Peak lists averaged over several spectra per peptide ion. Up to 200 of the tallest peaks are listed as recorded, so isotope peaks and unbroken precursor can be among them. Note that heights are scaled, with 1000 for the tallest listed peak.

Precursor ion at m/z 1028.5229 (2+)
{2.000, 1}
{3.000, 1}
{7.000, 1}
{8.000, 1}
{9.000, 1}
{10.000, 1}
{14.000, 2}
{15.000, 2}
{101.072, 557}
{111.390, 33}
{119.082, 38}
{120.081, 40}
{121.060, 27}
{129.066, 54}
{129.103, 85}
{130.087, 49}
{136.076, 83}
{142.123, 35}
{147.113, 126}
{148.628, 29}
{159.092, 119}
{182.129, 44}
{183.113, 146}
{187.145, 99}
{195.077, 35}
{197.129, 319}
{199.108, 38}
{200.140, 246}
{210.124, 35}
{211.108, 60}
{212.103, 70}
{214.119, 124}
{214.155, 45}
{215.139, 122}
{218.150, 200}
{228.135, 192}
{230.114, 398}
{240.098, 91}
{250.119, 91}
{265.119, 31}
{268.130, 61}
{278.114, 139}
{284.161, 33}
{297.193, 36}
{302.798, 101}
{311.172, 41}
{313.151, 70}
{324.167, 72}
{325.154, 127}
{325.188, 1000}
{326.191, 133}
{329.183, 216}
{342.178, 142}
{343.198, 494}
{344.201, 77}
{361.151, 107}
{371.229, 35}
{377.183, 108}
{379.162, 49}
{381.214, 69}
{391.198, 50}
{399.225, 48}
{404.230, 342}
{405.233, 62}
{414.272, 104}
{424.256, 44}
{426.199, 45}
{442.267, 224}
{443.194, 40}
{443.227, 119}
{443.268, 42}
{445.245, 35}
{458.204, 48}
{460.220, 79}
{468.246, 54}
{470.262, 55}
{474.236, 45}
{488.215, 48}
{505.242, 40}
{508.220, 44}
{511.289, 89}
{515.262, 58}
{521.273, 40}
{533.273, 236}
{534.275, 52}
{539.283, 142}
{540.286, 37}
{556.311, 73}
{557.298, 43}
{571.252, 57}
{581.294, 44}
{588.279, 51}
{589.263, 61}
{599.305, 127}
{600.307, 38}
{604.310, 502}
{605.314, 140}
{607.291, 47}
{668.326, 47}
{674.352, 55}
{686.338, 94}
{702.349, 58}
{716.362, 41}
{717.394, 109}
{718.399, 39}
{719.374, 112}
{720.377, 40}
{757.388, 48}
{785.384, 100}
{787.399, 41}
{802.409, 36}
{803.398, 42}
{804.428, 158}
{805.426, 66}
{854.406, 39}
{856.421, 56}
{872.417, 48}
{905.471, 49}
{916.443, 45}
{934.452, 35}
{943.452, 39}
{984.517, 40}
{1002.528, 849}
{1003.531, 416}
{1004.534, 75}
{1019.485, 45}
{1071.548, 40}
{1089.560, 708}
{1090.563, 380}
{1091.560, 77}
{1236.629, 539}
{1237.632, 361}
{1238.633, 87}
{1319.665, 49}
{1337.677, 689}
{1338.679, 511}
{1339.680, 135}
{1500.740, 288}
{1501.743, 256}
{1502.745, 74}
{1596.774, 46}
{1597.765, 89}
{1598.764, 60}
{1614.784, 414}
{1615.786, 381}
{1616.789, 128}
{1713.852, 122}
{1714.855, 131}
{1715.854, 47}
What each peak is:
| m/z | ion |
|---|---|
| 147.113 | y1 |
| 218.150 | y2 |
| 404.230 | y3 |
| 533.273 | y4 |
| 604.310 | y5 |
| 717.394 | y6 |
| 804.428 | y7 |
| 905.471 | y8 |
| 1002.528 | y9 |
| 1089.560 | y10 |
| 1236.629 | y11 |
| 1337.677 | y12 |
| 1500.740 | y13 |
| 1614.784 | y14 |
| 1713.852 | y15 |
| 215.139 | b2 |
| 343.198 | b3 |
| 442.267 | b4 |
| 556.311 | b5 |
| 719.374 | b6 |
| 129.103 | y1-H2O |
| 130.087 | y1-NH3 |
| 200.140 | y2-H2O |
| 515.262 | y4-H2O |
| 787.399 | y7-NH3 |
| 984.517 | y9-H2O |
| 1071.548 | y10-H2O |
| 1319.665 | y12-H2O |
| 1596.774 | y14-H2O |
| 1597.765 | y14-NH3 |
| 197.129 | b2-H2O |
| 325.188 | b3-H2O |
| 424.256 | b4-H2O |
| 539.283 | b5-NH3 |
| 702.349 | b6-NH3 |
| 802.409 | b7-H2O |
| 803.398 | b7-NH3 |
| 187.145 | a2 |
| 414.272 | a4 |
| 199.108 | int(PT) |
| 212.103 | int(TQ-H2O) |
| 214.119 | int(VN) |
| 228.135 | int(QV) |
| 230.114 | int(TQ) |
| 250.119 | int(NY-CO) |
| 265.119 | int(YT) |
| 278.114 | int(NY) |
| 311.172 | int(TQV-H2O) |
| 329.183 | int(TQV) |
| 342.178 | int(QVN) |
| 361.151 | int(NYT-H2O) |
| 377.183 | int(VNY) |
| 379.162 | int(NYT) |
| 399.225 | int(PTSI) |
| 443.227 | int(TQVN) |
| 458.204 | int(AEWA) |
| 470.262 | int(PTSIA) |
| 505.242 | int(QVNY) |
| 599.305 | int(PTSIAE) |
| 101.072 | imm(Q) |
| 120.081 | imm(F) |
| 136.076 | imm(Y) |
| 159.092 | imm(W) |
| 326.191 | b3-H2O M+1 |
| 344.201 | b3 M+1 |
| 405.233 | y3 M+1 |
| 443.268 | b4 M+1 |
| 534.275 | y4 M+1 |
| 540.286 | b5-NH3 M+1 |
| 600.307 | int(PTSIAE) M+1 |
| 605.314 | y5 M+1 |
| 718.399 | y6 M+1 |
| 720.377 | b6 M+1 |
| 805.426 | y7 M+1 |
| 1003.531 | y9 M+1 |
| 1004.534 | y9 M+2 |
| 1090.563 | y10 M+1 |
| 1091.560 | y10 M+2 |
| 1237.632 | y11 M+1 |
| 1238.633 | y11 M+2 |
| 1338.679 | y12 M+1 |
| 1339.680 | y12 M+2 |
| 1501.743 | y13 M+1 |
| 1502.745 | y13 M+2 |
| 1598.764 | y14-NH3 M+1 |
| 1615.786 | y14 M+1 |
| 1616.789 | y14 M+2 |
| 1714.855 | y15 M+1 |
| 1715.854 | y15 M+2 |
Peptide: ITQVNYTFSPTSIAEWAK
Estimated confidence: 99%
Modifications: none; Chemical formula: C95H142N22O29; Calculated mass: 2055.0313 Da; Explained intensity: 85%; Cleavages seen: 16 of 17; Order not fixed by the main ion series: I1-T2

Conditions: The sample analysed here came from Escherichia coli. Fragmentation method: HCD.